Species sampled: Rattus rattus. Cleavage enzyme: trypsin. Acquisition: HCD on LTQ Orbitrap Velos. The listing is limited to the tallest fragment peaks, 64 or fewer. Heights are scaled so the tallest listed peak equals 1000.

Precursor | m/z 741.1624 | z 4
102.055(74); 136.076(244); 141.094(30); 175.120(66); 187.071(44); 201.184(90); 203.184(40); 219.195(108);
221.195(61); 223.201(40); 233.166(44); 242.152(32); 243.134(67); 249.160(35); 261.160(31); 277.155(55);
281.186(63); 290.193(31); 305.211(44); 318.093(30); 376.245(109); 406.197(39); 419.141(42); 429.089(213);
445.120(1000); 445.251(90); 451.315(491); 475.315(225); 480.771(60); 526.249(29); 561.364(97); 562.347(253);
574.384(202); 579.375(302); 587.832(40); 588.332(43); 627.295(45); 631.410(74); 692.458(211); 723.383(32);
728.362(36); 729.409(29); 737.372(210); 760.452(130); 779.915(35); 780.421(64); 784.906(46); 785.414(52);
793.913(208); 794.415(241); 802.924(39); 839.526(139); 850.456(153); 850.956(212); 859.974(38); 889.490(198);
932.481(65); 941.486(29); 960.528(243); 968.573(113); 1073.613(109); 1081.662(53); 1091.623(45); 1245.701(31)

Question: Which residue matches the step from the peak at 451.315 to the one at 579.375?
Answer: The observed gap, 128.060, agrees with the residue mass of glutamine (Q), 128.059.

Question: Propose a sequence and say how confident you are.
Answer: (itraq8)-AVVGEEALTSDDLLYLEFLQK(itraq8) [0.99]

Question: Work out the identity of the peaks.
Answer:
- 451.315: y1
- 579.375: y2
- 290.193: y2^2
- 692.458: y3
- 839.526: y4
- 968.573: y5
- 1081.662: y6
- 850.956: y11^2
- 376.245: b1
- 475.315: b2
- 574.384: b3
- 631.410: b4
- 760.452: b5
- 889.490: b6
- 960.528: b7
- 1073.613: b8
- 561.364: y2-18
- 562.347: y2-17
- 187.071: internal GE
- 233.166: internal FL-28
- 242.152: internal LQ
- 243.134: internal LE
- 249.160: internal LY-28
- 261.160: internal FL
- 277.155: internal LY
- 318.093: internal SDD
- 406.197: internal YLE
- 419.141: internal TSDD
- 102.055: E immonium
- 136.076: Y immonium
- 305.211: intact tag

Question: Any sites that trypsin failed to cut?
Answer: None were missed.

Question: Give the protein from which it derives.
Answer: V-type proton ATPase subunit B, brain isoform (Atp6v1b2, P62815, Rattus norvegicus), residues 437 to 457.